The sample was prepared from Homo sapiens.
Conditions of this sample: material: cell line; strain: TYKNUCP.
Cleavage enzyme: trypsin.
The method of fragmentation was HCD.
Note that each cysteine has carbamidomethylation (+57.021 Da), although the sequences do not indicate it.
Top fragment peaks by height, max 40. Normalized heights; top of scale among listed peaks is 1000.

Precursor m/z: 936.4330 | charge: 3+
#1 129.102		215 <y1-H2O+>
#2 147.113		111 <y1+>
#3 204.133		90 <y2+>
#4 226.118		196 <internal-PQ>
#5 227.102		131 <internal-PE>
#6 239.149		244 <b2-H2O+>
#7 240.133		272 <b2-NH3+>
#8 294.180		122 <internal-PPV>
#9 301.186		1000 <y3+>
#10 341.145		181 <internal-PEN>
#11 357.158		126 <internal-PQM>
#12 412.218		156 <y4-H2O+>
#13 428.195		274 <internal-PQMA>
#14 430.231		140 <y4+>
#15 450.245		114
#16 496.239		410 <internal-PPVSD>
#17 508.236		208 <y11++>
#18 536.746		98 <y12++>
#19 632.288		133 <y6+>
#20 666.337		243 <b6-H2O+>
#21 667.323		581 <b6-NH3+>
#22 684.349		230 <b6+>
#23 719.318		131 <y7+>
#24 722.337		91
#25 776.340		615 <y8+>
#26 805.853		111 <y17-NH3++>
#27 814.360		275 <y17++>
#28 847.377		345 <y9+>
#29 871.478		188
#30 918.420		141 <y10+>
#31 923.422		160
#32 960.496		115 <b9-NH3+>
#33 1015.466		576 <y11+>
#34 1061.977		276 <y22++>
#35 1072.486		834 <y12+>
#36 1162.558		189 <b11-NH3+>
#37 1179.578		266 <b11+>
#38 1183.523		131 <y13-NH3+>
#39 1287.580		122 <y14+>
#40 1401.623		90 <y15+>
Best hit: QKPQMAPPVSDPENSQGPAAGSSDEPGK at M+1, 0.90
Formula: C116H184N34O45S
Matched intensity: 94%
Source protein: Cell division cycle-associated protein 2 (CDCA2, Q69YH5)
Residues: 946-973
Precursor neutral mass: 2806.277 Da (M+1 peak)
Order not fixed by the main ion series: Q1-A6, P7-D11, P12-E13, S15-Q16, S23-D24